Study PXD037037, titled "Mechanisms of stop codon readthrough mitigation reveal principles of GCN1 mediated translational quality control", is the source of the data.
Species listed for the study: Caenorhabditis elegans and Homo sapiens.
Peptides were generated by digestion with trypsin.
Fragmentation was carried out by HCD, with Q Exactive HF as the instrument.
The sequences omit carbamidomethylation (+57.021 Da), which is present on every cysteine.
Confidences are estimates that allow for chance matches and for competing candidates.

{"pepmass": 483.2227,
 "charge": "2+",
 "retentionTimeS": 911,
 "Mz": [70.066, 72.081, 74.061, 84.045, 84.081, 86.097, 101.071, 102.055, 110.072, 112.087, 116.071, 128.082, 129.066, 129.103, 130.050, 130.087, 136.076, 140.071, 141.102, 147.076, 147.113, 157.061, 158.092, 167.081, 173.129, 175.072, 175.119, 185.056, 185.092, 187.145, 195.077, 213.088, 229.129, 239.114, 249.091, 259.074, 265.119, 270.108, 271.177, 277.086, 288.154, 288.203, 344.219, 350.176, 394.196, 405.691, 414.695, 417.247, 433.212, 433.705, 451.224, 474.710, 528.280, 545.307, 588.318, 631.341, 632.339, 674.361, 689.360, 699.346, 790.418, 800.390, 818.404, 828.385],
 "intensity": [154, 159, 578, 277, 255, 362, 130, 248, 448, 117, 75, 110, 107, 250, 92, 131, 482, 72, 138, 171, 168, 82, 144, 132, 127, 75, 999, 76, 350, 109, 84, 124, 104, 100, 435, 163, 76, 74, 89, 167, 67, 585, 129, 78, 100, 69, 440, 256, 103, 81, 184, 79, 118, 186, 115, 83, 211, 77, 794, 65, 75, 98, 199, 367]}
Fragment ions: 175.12 y1 +R, 288.20 y2 +L, 417.25 y3 +E, 545.31 y4 +Q, 632.34 y5 +S, 689.36 y6 +G, 818.40 y7 +E, 277.09 b2 +M[+15.9949]E, 158.09 y1-17, 271.18 y2-17, 528.28 y4-17, 800.39 y7-18, 213.09 b2-64, 259.07 b2-18, 270.11 b3-64, 249.09 a2, 451.22 precursor-64^2+, 474.71 precursor-17^2+, 84.05 immonium E-18, 86.10 immonium L/I, 101.07 immonium Q, 102.06 immonium E, 112.09 immonium R-17
Possible peptides:
- M[+15.9949]EGSQELR	0.99
Elemental formula: C37H64N12O16S
Theoretical neutral mass: 964.4284 Da
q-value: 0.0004
Protein match: Thioredoxin domain-containing protein (sco-1, Q17557)
Organism: Caenorhabditis elegans
Precursor neutral mass: 964.431 Da